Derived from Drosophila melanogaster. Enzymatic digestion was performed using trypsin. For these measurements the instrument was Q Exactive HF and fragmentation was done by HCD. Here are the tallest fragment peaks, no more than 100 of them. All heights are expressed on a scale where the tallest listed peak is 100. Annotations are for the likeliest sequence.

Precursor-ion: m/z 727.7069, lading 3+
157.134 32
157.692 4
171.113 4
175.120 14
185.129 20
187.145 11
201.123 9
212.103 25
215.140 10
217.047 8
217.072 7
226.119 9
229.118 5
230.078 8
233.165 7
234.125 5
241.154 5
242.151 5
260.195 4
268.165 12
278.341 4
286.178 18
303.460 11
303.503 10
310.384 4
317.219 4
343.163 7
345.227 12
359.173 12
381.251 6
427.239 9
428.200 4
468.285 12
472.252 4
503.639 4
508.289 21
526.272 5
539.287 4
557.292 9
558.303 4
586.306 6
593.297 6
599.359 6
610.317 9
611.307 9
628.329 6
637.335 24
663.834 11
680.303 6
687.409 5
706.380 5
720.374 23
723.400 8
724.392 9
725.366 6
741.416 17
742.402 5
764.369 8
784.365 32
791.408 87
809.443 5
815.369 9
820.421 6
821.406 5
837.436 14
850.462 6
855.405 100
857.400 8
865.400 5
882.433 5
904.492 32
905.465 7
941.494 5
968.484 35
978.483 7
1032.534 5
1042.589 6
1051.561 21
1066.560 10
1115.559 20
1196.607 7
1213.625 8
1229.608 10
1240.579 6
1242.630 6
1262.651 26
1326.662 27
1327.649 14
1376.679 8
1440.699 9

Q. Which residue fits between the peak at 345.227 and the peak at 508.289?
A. Subtraction gives 163.062, which matches the residue mass of tyrosine (Y) (163.063).

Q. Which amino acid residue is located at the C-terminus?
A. Arginine, symbol R.

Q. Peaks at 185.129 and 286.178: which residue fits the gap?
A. The residue matching the gap of 101.049 is threonine (T), residue mass 101.048.

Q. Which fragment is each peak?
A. 175.12 = y1 +R | 345.23 = y3 +AV | 508.29 = y4 +Y | 637.34 = y5 +E | 784.37 = y6 +M(ox) | 855.41 = y7 +A | 428.20 = y7^2 | 968.48 = y8 +I | 1115.56 = y9 +F | 1229.61 = y10 +N | 1326.66 = y11 +P | 663.83 = y11^2 | 1440.70 = y12 +N | 185.13 = b2 +AL | 286.18 = b3 +T | 628.33 = b6 +LDN | 741.42 = b7 +I | 1066.56 = b10 +NPN | 1213.63 = b11 +F | 720.37 = y6-64 | 791.41 = y7-64 | 904.49 = y8-64 | 1051.56 = y9-64 | 1262.65 = y11-64 | 268.17 = b3-18 | 381.25 = b4-18 | 610.32 = b6-18 | 611.31 = b6-17 | 723.40 = b7-18 | 724.39 = b7-17 | 837.44 = b8-18 | 1196.61 = b11-17 | 157.13 = a2 | 706.38 = parent-64^3 | 171.11 = int. AV | 187.15 = int. LT-28 | 201.12 = int. LD-28 | 212.10 = int. NP | 215.14 = int. LT | 229.12 = int. LD | 230.08 = int. DN | 343.16 = int. LDN | 359.17 = int. PNF

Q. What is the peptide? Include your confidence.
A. ALTLDNINPNFIAM(ox)EYAVR (confidence 99%)

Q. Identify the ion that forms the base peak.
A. The annotation at m/z 855.405 is y7, which stands for the last 7 residues (AMEYAVR), charge 1+.

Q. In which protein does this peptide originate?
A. alanine transaminase (Alat, Q9VYD9), residues 100 to 118.